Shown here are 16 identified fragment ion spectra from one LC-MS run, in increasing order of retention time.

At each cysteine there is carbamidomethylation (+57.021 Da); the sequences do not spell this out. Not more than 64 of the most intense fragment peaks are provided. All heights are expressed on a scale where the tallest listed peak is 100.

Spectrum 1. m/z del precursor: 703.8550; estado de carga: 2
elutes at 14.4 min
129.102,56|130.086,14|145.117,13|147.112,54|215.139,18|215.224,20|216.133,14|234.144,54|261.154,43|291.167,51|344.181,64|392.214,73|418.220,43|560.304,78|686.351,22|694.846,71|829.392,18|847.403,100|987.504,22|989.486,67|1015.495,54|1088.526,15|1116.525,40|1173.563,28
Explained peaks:
147.112  y1 +K
234.144  y2 +S
291.167  y3 +G
392.214  y4 +T
560.304  y6 +PA
989.486  y11
418.220  b4
847.403  b9
1015.495  b11 +PA
1173.563  b13 +TG
129.102  y1-H2O
130.086  y1-NH3
216.133  y2-H2O
829.392  b9-H2O
987.504  a11
694.846  precursor-H2O 2+
Putative peptide: FGGRPSSASPATGSK, 0.90
Error: +0.3 ppm | Protein: 2-oxoglutarate dehydrogenase, mitochondrial (A0A7M7QGC6) | Order taken from the database: F1-R4, P5-S9, P10-A11

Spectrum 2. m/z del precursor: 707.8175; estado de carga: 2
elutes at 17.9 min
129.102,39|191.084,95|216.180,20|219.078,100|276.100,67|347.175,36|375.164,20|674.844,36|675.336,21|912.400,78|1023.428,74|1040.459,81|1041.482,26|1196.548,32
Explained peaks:
912.400  y9
1040.459  y10 +Q
1196.548  y12 +GV
219.078  b2 +M(ox)A
276.100  b3 +G
375.164  b4 +V
129.102  y1-H2O
1023.428  y10-NH3
191.084  a2
347.175  a4
Putative peptide: M(ox)AGVQNSYEGGGTK, 0.90
Error: +0.7 ppm | Protein: Protein sly1 homolog (A0A7M7PYG7) | Order taken from the database: M1-A2, N6-K14

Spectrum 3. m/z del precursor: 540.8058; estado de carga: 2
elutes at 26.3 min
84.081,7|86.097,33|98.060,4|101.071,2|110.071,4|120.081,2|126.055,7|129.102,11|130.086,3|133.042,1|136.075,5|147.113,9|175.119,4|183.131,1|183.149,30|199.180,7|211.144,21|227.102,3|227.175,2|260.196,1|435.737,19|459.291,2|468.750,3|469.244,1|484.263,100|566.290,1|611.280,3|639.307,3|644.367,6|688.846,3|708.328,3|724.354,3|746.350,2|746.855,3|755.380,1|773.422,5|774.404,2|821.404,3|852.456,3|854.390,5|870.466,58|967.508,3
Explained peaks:
147.113  y1 +K
260.196  y2 +L
459.291  y4 +AQ
644.367  y6 +GQ
870.466  y8 +PE
435.737  y8 2+
484.263  y9 2+ +P
211.144  b2 +IP
129.102  y1-H2O
130.086  y1-NH3
852.456  y8-H2O
183.149  a2
227.102  int. PE
611.280  int. PEGQAQ
84.081  immonium K-NH3
86.097  immonium L/I
101.071  immonium Q
Putative peptide: IPPEGQAQLK, 0.99
Error: -0.4 ppm | Protein: TOG domain-containing protein (100114314, A0A7M7G908) | Order taken from the database: P3-E4, G5-Q6, A7-Q8

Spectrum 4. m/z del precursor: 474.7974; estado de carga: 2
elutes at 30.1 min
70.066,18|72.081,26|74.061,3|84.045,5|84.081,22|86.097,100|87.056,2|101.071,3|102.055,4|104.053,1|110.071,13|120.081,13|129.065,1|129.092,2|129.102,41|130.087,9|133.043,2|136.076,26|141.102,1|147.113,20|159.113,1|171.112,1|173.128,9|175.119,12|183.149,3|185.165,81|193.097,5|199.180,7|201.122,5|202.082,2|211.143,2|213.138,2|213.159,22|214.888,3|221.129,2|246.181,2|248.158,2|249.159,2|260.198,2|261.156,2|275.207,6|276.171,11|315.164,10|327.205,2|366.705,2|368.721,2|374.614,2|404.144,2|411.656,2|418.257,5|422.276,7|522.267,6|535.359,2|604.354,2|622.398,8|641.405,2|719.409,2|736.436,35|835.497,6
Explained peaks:
147.113  y1 +K
275.207  y2 +K
422.276  y3 +F
535.359  y4 +I
622.398  y5 +S
736.436  y6 +N
368.721  y6 2+
835.497  y7 +V
418.257  y7 2+
213.159  b2 +LV
327.205  b3 +N
129.102  y1-H2O
130.087  y1-NH3
719.409  y6-NH3
185.165  a2
173.128  int. SI-CO
201.122  int. SI
202.082  int. NS
276.171  int. FK
315.164  int. NSI
72.081  immonium V
84.081  immonium K-NH3
86.097  immonium L/I
87.056  immonium N
120.081  immonium F
Putative peptide: LVNSIFKK, 0.99
Error: -0.2 ppm | Protein: Nuclear migration protein nudC (100114153, A0A7M7IMM4) | Order taken from the database: none

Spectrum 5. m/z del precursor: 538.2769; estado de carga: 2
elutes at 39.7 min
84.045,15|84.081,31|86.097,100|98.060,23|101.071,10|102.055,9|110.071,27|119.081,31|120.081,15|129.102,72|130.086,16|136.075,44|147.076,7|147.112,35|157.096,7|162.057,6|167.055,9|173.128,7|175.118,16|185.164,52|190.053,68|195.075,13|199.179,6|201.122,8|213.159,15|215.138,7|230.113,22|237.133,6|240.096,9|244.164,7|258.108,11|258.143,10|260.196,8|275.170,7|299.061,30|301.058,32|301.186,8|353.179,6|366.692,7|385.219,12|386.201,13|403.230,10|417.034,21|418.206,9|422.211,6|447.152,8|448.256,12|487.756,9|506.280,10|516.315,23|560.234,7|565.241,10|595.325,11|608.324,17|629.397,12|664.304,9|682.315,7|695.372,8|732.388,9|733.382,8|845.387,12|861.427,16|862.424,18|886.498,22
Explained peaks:
147.112  y1 +K
275.170  y2 +Q
403.230  y3 +Q
516.315  y4 +I
629.397  y5 +I
886.498  y7 +EQ
190.053  b1 +(ac)-M(ox)
447.152  b3 +EQ
560.234  b4 +I
129.102  y1-H2O
130.086  y1-NH3
258.143  y2-NH3
385.219  y3-H2O
386.201  y3-NH3
162.057  a1
84.045  immonium E-H2O
84.081  immonium K-NH3
86.097  immonium L/I
101.071  immonium Q
102.055  immonium E
Putative peptide: (ac)-M(ox)EQIIQQK, 0.99
Error: +1.2 ppm | Protein: Thioredoxin domain-containing protein 9 (A0A7M7QD02) | Order taken from the database: E2-Q3
Likely co-fragmented peptide: VIEHFFGPK [z=2] - b2 213.159, y2 244.164, y3 301.186, y4 448.256, y5 595.325, y7 861.427

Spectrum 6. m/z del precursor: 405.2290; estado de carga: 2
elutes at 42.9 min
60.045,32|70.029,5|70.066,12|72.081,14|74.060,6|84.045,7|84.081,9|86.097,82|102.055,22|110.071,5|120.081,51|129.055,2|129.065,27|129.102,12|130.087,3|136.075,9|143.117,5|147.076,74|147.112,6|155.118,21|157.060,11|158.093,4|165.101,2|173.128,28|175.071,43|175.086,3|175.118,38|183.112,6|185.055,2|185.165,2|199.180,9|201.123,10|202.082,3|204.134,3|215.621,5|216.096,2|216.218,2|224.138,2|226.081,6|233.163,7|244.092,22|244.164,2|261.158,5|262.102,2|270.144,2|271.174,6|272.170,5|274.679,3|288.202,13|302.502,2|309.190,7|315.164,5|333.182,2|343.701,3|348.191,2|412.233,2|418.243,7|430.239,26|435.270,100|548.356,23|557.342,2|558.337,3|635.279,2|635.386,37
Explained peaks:
175.118  y1 +R
288.202  y2 +L
435.270  y3 +F
548.356  y4 +I
274.679  y4 2+
635.386  y5 +S
175.071  b2 +SS
262.102  b3 +S
158.093  y1-NH3
271.174  y2-NH3
418.243  y3-NH3
309.190  y5-H2O 2+
157.060  b2-H2O
244.092  b3-H2O
60.045  a1
147.076  a2
173.128  int. SI-CO
183.112  int. SI-H2O
201.123  int. SI
233.163  int. IF-CO
261.158  int. IF
348.191  int. SIF
86.097  immonium L/I
120.081  immonium F
Putative peptide: SSSIFLR, 0.99
Error: -1.1 ppm | Protein: Vitellogenin domain-containing protein (A0A7M7G6M5) | Order taken from the database: none

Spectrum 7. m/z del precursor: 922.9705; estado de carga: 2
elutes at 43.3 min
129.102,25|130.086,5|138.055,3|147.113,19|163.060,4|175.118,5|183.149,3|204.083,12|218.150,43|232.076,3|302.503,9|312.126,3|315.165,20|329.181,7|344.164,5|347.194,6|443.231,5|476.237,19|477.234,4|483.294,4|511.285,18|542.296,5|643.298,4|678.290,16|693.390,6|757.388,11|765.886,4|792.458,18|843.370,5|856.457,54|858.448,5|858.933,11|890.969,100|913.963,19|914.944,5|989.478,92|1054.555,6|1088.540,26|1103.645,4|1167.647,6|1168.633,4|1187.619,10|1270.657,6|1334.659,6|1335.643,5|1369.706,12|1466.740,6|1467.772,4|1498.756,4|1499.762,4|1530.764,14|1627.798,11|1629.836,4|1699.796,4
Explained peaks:
147.113  y1 +K
218.150  y2 +A
347.194  y3 +E
476.237  y4 +E
678.290  y6 +SD
989.478  y9 +PTI
1088.540  y10 +V
1187.619  y11 +V
1334.659  y12 +M(ox)
1530.764  y14 +PV
765.886  y14 2+
858.933  y16 2+ +GE
315.165  b3 +KGE
511.285  b5 +PV
757.388  b7 +M(ox)V
856.457  b8 +V
1054.555  b10 +PT
1167.647  b11 +I
1369.706  b13 +SD
1498.756  b14 +E
1627.798  b15 +E
129.102  y1-H2O
130.086  y1-NH3
329.181  y3-H2O
1270.657  y12-CH4SO
1699.796  y16-NH3
693.390  b7-CH4SO
792.458  b8-CH4SO
1103.645  b11-CH4SO
483.294  a5
890.969  precursor-CH4SO 2+
913.963  precursor-H2O 2+
344.164  int. PVM(ox)
443.231  int. PVM(ox)V
1499.762  b14 M+1
Putative peptide: KGEPVM(ox)VVPTISDEEAK, 0.99
Error: +1.5 ppm | Protein: 1-Cys peroxiredoxin (100117827, A0A7M7H1T5) | Order taken from the database: G2-E3, P4-V5, P9-T10, S12-D13

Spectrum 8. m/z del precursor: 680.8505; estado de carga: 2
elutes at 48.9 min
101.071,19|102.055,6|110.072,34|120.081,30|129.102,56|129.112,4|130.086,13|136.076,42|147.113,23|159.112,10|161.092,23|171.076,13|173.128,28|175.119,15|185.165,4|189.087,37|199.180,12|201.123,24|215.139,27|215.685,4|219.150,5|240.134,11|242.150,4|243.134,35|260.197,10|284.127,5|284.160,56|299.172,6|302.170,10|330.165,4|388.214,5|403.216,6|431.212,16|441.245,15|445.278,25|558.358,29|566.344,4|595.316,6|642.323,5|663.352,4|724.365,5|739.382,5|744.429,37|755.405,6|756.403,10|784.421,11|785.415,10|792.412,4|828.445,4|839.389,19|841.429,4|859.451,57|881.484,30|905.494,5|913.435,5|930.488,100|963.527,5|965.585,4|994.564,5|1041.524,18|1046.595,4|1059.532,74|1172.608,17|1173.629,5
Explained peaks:
147.113  y1 +K
260.197  y2 +I
445.278  y4 +GQ
558.358  y5 +L
744.429  y7 +GE
859.451  y8 +D
930.488  y9 +A
1059.532  y10 +E
1172.608  y11 +L
189.087  b2 +TS
302.170  b3 +L
431.212  b4 +E
129.102  y1-H2O
130.086  y1-NH3
1041.524  y10-H2O
171.076  b2-H2O
284.160  b3-H2O
161.092  a2
403.216  a4
173.128  int. SL-CO
201.123  int. SL
215.139  int. LE-CO
242.150  int. QI
243.134  int. LE
299.172  int. LGQ
330.165  int. SLE
101.071  immonium Q
102.055  immonium E
Putative peptide: TSLEADGELGQIK, 0.99
Error: -1.3 ppm | Protein: FGFR1 oncogene partner (FOP) N-terminal dimerisation domain-containing protein (100119814, A0A7M7GDM1) | Order taken from the database: T1-S2, G7-E8, G10-Q11
Likely co-fragmented peptide: NGSKPSAIQSDIDEGLYSR [z=3] - y1 175.119, y5 595.316, b7 642.323, y6 724.365, b8 755.405, y7 839.389

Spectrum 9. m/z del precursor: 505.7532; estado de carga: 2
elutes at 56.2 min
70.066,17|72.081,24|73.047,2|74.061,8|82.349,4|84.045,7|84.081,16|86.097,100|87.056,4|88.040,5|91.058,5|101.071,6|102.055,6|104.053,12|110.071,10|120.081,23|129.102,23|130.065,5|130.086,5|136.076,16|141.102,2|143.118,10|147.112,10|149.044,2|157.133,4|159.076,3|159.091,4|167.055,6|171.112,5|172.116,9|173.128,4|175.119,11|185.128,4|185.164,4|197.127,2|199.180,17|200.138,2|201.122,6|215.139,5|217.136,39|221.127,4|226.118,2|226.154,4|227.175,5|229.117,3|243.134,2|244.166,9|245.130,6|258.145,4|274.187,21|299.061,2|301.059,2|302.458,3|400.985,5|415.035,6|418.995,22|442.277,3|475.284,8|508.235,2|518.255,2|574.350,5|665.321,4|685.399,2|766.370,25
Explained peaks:
175.119  y1 +R
274.187  y2 +V
518.255  y4 +ED
665.321  y5 +F
766.370  y6 +T
245.130  b2 +MI
217.136  a2
197.127  int. IT-H2O
215.139  int. IT
72.081  immonium V
74.061  immonium T
84.045  immonium E-H2O
86.097  immonium L/I
88.040  immonium D
102.055  immonium E
104.053  immonium M
120.081  immonium F
Putative peptide: MITFEDVR, 0.99
Error: +1.6 ppm | Protein: Medium-chain specific acyl-CoA dehydrogenase, mitochondrial (100114108, A0A7M7QWU1) | Order taken from the database: M1-I2, E5-D6

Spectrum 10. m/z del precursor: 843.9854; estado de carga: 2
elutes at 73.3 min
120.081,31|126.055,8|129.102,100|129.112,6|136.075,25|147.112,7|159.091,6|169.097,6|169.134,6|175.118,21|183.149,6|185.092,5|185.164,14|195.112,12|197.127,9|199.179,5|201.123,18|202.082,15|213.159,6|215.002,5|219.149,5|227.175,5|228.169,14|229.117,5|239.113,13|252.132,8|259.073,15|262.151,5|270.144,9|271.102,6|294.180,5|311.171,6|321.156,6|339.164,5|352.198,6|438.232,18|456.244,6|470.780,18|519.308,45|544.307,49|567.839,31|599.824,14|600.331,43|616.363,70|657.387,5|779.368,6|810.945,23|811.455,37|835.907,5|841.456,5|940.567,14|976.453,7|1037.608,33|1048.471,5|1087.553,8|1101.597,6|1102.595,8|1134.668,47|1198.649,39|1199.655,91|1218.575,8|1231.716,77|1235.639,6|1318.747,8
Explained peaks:
175.118  y1 +R
940.567  y8
470.780  y8 2+
1037.608  y9 +P
519.308  y9 2+
1134.668  y10 +P
567.839  y10 2+
1231.716  y11 +P
616.363  y11 2+
1318.747  y12 +S
197.127  b2 +VP
456.244  b5 +ATS
438.232  b5-H2O
169.134  a2
252.132  int. PAT-H2O
270.144  int. PAT
120.081  immonium F
129.112  immonium R
Putative peptide: VPATSPPPPPPTIFLR, 0.90
Error: +3.4 ppm | Protein: Uncharacterized protein (A0A7M7LJE6) | Order taken from the database: V1-P2, A3-T4, P9-L15

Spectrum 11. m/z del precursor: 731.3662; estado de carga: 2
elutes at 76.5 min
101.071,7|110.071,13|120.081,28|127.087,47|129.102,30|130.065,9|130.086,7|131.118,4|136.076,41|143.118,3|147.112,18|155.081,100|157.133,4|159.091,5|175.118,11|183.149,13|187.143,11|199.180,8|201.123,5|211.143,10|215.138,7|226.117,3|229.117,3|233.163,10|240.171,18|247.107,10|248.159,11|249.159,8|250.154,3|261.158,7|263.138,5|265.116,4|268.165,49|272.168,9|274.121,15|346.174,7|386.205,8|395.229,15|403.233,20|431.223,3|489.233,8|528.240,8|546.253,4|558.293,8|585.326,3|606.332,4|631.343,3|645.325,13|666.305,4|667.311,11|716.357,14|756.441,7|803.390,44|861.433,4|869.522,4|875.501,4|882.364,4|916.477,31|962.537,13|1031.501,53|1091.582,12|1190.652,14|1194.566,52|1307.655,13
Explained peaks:
147.112  y1 +K
248.159  y2 +T
395.229  y3 +F
558.293  y4 +Y
645.325  y5 +S
716.357  y6 +A
803.390  y7 +S
916.477  y8 +I
1031.501  y9 +D
1194.566  y10 +Y
1307.655  y11 +L
155.081  b2 +GP
268.165  b3 +L
431.223  b4 +Y
546.253  b5 +D
129.102  y1-H2O
130.086  y1-NH3
250.154  b3-H2O
528.240  b5-H2O
127.087  a2
240.171  a3
403.233  a4
183.149  int. PL-CO
201.123  int. IS
211.143  int. PL
229.117  int. DI
489.233  int. PLYD
120.081  immonium F
136.076  immonium Y
Putative peptide: GPLYDISASYFTK, 0.99
Error: -0.6 ppm | Protein: G domain-containing protein (A0A7M7GDC4) | Order taken from the database: G1-P2

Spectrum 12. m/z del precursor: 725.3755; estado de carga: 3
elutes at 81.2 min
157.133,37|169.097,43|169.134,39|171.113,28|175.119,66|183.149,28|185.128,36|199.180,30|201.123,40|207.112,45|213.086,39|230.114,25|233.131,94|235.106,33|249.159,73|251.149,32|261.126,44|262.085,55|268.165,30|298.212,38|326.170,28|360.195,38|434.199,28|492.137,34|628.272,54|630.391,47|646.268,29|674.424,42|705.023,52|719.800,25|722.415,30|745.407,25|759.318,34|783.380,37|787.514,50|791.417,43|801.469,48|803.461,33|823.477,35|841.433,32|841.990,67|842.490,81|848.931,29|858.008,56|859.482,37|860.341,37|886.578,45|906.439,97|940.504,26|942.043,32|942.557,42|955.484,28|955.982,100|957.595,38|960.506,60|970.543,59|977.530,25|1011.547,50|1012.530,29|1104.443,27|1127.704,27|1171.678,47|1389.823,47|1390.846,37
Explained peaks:
674.424  y6
787.514  y7 +L
886.578  y8 +V
957.595  y9 +A
1127.704  y11 +GL
841.990  y16 2+
262.085  b2 +TC
492.137  b4 +DD
842.490  y16 2+ M+1
Putative peptide: TCDDPIETDGLAVLAQVTKK, 0.90
Error: +5.1 ppm | Protein: Uncharacterized protein (100120669, A0A7M7G5U1) | Order taken from the database: T1-C2, P5-D9, G10-L11, A15-K20

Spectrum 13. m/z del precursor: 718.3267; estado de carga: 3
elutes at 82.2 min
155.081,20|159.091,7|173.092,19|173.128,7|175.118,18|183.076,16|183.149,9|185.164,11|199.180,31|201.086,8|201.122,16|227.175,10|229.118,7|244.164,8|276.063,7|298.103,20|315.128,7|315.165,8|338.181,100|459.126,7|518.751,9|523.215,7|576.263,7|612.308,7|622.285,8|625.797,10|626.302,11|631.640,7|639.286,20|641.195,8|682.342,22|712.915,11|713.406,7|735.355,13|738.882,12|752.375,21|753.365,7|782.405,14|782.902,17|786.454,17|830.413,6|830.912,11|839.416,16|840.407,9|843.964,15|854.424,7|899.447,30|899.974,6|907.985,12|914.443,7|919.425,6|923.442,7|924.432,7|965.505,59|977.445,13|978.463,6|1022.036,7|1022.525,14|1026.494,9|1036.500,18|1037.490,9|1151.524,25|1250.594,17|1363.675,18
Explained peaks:
175.118  y1 +R
338.181  y2 +Y
639.286  y4 +WD
752.375  y5 +L
899.447  y6 +F
1036.500  y7 +H
518.751  y7 2+
1151.524  y8 +D
576.263  y8 2+
1250.594  y9 +V
625.797  y9 2+
1363.675  y10 +L
682.342  y10 2+
738.882  y11 2+ +I
782.405  y12 2+ +S
839.416  y13 2+ +N
919.425  y14 2+ +C
201.086  b2 +EA
830.413  y13-H2O 2+
830.912  y13-NH3 2+
183.076  b2-H2O
298.103  b3-H2O
173.092  a2
173.128  int. SI-CO
199.180  int. IL-CO
201.122  int. SI
227.175  int. IL
276.063  int. DC
315.165  int. NSI
159.091  immonium W
626.302  y9 2+ M+1
782.902  y12 2+ M+1
Putative peptide: EADCNSILVDHFLWDYR, 0.90
Error: -4.7 ppm | Order taken from the database: E1-A2, W14-D15

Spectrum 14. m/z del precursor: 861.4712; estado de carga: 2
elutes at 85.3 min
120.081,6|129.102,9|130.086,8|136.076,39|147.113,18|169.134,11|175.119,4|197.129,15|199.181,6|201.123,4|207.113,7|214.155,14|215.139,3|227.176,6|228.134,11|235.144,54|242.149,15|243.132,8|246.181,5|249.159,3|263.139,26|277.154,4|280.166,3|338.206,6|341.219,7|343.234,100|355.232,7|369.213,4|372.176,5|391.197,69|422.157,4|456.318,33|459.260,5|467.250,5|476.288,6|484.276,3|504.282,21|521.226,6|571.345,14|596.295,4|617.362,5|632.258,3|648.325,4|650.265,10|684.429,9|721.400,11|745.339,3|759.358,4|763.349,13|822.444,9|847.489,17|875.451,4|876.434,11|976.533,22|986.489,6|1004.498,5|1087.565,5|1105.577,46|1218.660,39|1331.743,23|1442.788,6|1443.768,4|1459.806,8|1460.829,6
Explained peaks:
147.113  y1 +K
246.181  y2 +V
343.234  y3 +P
456.318  y4 +I
571.345  y5 +D
684.429  y6 +L
847.489  y7 +Y
976.533  y8 +E
1105.577  y9 +E
1218.660  y10 +L
1331.743  y11 +L
1459.806  y12 +Q
263.139  b2 +YV
391.197  b3 +Q
504.282  b4 +L
617.362  b5 +L
875.451  b7 +EE
129.102  y1-H2O
130.086  y1-NH3
1087.565  y9-H2O
1442.788  y12-NH3
721.400  y12-H2O 2+
235.144  a2
476.288  a4
169.134  int. PV-CO
197.129  int. PV
199.181  int. LL-CO
214.155  int. QL-CO
215.139  int. LE-CO
227.176  int. LL
228.134  int. VQ
242.149  int. QL
243.132  int. LE
249.159  int. YL-CO
277.154  int. YL
341.219  int. VQL
355.232  int. QLL
372.176  int. LEE
422.157  int. EEY
484.276  int. QLLE
521.226  int. EYLD
136.076  immonium Y
Putative peptide: YVQLLEEYLDIPVK, 0.99
Error: -0.5 ppm | Protein: Adenylosuccinate synthetase (100116750, A0A7M7G2D9) | Order taken from the database: Y1-V2

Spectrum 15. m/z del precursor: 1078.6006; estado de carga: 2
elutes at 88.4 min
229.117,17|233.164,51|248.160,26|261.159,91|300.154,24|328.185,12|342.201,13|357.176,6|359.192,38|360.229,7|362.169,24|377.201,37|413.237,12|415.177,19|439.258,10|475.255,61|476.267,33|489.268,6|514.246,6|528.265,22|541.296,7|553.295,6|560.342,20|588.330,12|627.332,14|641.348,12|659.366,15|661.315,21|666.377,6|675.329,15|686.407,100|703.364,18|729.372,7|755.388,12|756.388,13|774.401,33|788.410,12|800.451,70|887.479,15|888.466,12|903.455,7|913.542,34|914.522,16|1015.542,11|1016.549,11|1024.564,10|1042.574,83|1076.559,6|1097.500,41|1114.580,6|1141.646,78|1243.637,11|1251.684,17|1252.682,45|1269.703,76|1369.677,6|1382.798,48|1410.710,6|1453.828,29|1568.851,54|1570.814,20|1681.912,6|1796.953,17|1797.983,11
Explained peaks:
248.160  y2 +TK
377.201  y3 +E
476.267  y4 +V
686.407  y6 +PL
800.451  y7 +N
913.542  y8 +I
1042.574  y9 +E
1141.646  y10 +V
1269.703  y11 +Q
1382.798  y12 +L
1453.828  y13 +A
1568.851  y14 +D
1681.912  y15 +I
1796.953  y16 +D
261.159  b2 +LF
360.229  b3 +V
475.255  b4 +D
588.330  b5 +I
703.364  b6 +D
774.401  b7 +A
887.479  b8 +L
1015.542  b9 +Q
1243.637  b11 +VE
359.192  y3-H2O
1024.564  y9-H2O
1251.684  y11-H2O
1252.682  y11-NH3
756.388  b7-H2O
233.164  a2
560.342  a5
229.117  int. DI
300.154  int. IDA
328.185  int. VDI
342.201  int. VEI
357.176  int. QVE
362.169  int. FVD
413.237  int. IDAL
1016.549  b9 M+1
Putative peptide: LFVDIDALQVEINPLVETK, 0.99
Error: +4.2 ppm | Protein: Succinate--CoA ligase [GDP-forming] subunit beta, mitochondrial (100123453, A0A7M7QLG8) | Order taken from the database: L1-F2, P14-L15, T18-K19

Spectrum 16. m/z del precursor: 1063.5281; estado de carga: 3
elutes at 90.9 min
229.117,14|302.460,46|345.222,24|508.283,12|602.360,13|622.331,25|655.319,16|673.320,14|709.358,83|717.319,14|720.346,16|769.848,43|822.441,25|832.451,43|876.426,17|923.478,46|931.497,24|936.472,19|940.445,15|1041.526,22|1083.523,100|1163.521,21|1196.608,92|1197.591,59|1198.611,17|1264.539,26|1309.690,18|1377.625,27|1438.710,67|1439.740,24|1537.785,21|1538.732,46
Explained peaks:
345.222  y3 +GIR
508.283  y4 +Y
622.331  y5 +N
709.358  y6 +S
822.441  y7 +L
923.478  y8 +T
1083.523  y9 +C
1196.608  y10 +L
1309.690  y11 +I
1438.710  y12 +E
1537.785  y13 +V
936.472  b9
769.848  b15 2+
940.445  b18 2+ +LVE
229.117  int. VE
Putative peptide: ELHDAISGLGTDEEALVEILCTLSNYGIR, 0.90
Error: -2.6 ppm | Protein: Annexin (100113651, A0A7M7GD71) | Order taken from the database: E1-L9, G10-A15, G27-R29

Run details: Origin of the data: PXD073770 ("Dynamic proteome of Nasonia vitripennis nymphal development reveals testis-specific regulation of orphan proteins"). This one is from Nasonia vitripennis. Enzyme: trypsin. Acquisition instrument: Q Exactive HF.